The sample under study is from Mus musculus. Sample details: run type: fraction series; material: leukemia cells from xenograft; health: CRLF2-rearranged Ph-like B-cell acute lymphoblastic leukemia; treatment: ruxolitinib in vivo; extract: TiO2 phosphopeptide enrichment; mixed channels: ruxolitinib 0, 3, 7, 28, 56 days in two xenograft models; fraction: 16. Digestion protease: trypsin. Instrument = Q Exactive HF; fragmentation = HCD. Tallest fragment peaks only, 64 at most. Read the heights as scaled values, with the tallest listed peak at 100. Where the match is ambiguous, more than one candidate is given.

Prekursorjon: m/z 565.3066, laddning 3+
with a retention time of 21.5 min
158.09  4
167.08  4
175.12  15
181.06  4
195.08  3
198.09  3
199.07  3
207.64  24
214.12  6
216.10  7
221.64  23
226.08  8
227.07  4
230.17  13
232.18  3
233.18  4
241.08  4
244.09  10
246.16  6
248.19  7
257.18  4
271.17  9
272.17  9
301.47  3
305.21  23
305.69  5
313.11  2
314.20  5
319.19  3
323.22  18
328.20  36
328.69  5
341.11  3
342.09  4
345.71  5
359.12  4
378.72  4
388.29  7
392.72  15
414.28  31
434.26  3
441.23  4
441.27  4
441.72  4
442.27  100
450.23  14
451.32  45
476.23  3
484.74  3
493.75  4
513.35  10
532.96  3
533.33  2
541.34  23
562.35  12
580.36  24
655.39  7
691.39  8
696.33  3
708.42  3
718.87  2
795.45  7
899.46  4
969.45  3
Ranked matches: {"(tmtpro)-HVNEDSQEK(tmtpro)": 0.99}
Modifications: a TMTpro tag on the N-terminus and a TMTpro tag on K9; Monoisotopic mass: 1692.8928 Da; Precursor mass error: +3.0 ppm; Explained intensity: 71%; Cleavages seen: 8 of 8; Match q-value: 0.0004; Source protein: DNA-directed RNA polymerase II subunit RPB1 (Polr2a, P08775); Species: Mus musculus; Measured neutral mass: 1692.898 Da; Order not fixed by the main ion series: none
Explained peaks:
198.09  int SQ-H2O
214.12  int VN
216.10  int SQ
221.64  b1(2+)
226.08  int NE-H2O
244.09  int NE
271.17  b2(2+)
305.21  whole tag
319.19  b3-H2O(2+)
328.20  b3(2+)
341.11  int NED-H2O
345.71  y3-H2O(2+)
359.12  int NED
392.72  b4(2+)
414.28  a1
441.23  b5-H2O(2+)
441.72  b5-NH3(2+)
442.27  b1
450.23  b5(2+)
451.32  y1
484.74  b6-H2O(2+)
493.75  b6(2+)
513.35  a2
541.34  b2
562.35  y2-H2O
580.36  y2
655.39  b3
691.39  y3-NH3
708.42  y3
795.45  y4
899.46  b5